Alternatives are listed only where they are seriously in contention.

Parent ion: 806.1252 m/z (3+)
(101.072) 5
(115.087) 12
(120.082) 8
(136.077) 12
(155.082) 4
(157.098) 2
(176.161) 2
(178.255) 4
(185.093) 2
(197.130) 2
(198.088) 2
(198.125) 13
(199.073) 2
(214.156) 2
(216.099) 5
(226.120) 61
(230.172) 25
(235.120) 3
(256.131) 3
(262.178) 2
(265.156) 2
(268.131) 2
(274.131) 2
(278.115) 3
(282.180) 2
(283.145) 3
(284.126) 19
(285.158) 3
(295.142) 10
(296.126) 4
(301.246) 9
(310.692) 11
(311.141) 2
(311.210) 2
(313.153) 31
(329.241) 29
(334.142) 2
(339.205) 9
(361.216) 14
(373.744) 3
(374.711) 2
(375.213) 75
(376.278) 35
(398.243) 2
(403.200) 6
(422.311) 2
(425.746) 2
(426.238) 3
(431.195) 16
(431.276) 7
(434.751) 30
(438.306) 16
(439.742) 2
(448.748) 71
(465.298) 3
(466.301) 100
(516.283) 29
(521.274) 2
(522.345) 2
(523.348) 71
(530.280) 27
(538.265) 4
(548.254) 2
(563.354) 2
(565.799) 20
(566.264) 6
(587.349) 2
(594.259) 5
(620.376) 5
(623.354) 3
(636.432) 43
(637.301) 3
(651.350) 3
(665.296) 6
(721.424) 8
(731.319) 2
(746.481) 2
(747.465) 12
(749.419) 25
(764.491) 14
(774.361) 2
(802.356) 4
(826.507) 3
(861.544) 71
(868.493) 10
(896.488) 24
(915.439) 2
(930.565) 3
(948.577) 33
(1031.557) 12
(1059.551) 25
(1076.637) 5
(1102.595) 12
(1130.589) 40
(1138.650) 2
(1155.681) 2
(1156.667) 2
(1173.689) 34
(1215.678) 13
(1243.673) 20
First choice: [+229.1629]-VHPGEFYALPQSPQIFK[+229.1629] [secure, 99%]
PTMs: a TMT 6/10/11-plex tag on the N-terminus and a TMT 6/10/11-plex tag on K17
Mass error: +7.5 ppm
Intensity explained: 87%
Bonds covered: 16 of 16
Protein: Aspartate--tRNA(Asp/Asn) ligase (aspS, B8FQR6)
Protein positions: 187-203
Measured neutral mass: 2415.354 Da
What each peak is: b2 (466.301); b5(2+) (375.213); y2 (523.348); b6(2+) (448.748); y5 (861.544); internal PQ (226.120); y3 (636.432); b8 (1130.589); y1 (376.278); y8 (1173.689); y6 (948.577); internal PQS (313.153); b1 (329.241); b7(2+) (530.280); b5 (749.419); whole tag (230.172); b7 (1059.551); b6 (896.488); b8(2+) (565.799); b9 (1243.673); internal PGE (284.126); internal PGEF (431.195); a2 (438.306); y4 (764.491); a9 (1215.678); internal PQ-CO (198.125); a7 (1031.557); a8 (1102.595); y4-NH3 (747.465); Imm-Y (136.077); b4(2+) (310.692); internal PQS-H2O (295.142); a6 (868.493); internal LPQ (339.205); a1 (301.246); Imm-F (120.082); a5 (721.424); y5(2+) (431.276); internal PGEFYA (665.296); y7 (1076.637); b4 (620.376); internal PGEFY (594.259); internal QS (216.099); Imm-Q (101.072); internal PQSPQ (538.265); internal PG (155.082); internal LPQS (426.238); internal HP (235.120); y6-H2O (930.565); internal FY-CO (283.145); internal PQSPQI (651.350); internal SP (185.093); internal SP-CO (157.098); y8-H2O (1155.681); internal FY (311.141); b6-H2O(2+) (439.742); y8(2+) (587.349); internal QS-H2O (198.088); y2(2+) (262.178); b3 (563.354); internal GEF (334.142); y8-NH3 (1156.667); y4-H2O (746.481); b7-H2O(2+) (521.274); b3(2+) (282.180)

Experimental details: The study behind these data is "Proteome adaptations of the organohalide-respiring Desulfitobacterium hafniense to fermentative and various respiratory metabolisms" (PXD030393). The origin of the sample is Desulfitobacterium hafniense DCB-2. Sample details: strain: DCB-2; material: cells; extract: OFF-Gel peptide fraction; fraction: 09. Peptides were generated by digestion with trypsin. Data were collected with HCD fragmentation on Orbitrap Fusion Lumos.